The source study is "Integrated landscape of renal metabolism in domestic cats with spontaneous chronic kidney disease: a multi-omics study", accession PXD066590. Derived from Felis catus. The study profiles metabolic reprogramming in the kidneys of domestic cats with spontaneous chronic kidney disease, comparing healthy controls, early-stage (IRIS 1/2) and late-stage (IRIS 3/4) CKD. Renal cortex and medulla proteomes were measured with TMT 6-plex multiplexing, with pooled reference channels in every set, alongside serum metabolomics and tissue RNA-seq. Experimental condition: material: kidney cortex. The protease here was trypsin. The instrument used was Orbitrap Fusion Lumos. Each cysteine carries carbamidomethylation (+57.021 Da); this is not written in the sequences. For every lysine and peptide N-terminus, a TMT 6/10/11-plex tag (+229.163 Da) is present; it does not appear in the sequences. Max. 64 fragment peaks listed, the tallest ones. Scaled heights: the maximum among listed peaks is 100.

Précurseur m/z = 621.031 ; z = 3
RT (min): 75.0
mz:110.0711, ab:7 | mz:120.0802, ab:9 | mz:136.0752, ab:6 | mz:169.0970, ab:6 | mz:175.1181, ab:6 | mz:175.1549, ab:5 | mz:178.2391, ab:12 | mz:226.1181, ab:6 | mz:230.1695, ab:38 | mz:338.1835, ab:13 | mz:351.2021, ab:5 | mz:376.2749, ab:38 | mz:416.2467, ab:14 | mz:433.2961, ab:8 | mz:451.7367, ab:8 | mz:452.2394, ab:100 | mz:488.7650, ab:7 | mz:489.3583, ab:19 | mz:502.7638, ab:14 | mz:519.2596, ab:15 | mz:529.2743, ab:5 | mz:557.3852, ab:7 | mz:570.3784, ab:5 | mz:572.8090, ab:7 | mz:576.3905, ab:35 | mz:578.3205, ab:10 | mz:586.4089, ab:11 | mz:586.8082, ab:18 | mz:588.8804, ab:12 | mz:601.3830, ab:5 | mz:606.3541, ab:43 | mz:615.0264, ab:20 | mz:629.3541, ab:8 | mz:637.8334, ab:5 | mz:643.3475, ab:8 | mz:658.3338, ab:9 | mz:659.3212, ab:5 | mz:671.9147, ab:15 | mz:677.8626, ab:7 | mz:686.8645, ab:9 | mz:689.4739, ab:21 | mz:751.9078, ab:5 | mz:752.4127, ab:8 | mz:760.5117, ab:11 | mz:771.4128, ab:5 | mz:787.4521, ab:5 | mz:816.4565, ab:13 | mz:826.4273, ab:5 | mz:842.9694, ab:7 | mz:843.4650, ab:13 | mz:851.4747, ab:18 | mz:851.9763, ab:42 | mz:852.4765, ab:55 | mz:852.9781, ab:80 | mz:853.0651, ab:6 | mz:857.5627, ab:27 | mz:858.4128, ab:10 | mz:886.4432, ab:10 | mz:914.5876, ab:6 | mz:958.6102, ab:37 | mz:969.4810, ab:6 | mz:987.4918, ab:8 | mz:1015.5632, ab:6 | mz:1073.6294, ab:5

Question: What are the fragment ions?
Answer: 452.2394: b6 2+; 230.1695: cleaved tag; 376.2749: y1; 958.6102: y7; 576.3905: y3; 857.5627: y6; 689.4739: y4; 615.0264: prec-H2O 3+; 489.3583: y2; 586.8082: b9 2+; 519.2596: b3; 671.9147: y10 2+; 502.7638: b7 2+; 338.1835: b4 2+; 760.5117: y5; 886.4432: b6-NH3; 658.3338: b4-NH3; 686.8645: b11 2+; 643.3475: b10 2+; 987.4918: b7-NH3; 677.8626: b11-H2O 2+; 169.0970: internal-PA; 1073.6294: y8; 771.4128: b5-NH3

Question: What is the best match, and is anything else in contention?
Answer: SSDRLDTPALSLK
Estimated confidence: high

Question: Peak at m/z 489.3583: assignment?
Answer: m/z 489.3583 is identified as y2, representing the last 2 residues (LK), charge 1+.

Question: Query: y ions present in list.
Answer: y1, y2, y3, y4, y5, y6, y7, y8 and y10.

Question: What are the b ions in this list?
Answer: b3, b4, b6, b7, b9, b10 and b11.

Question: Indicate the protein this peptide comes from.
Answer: Collagen type VI alpha 3 chain (COL6A3, A0ABI7X184), residues 746 to 758.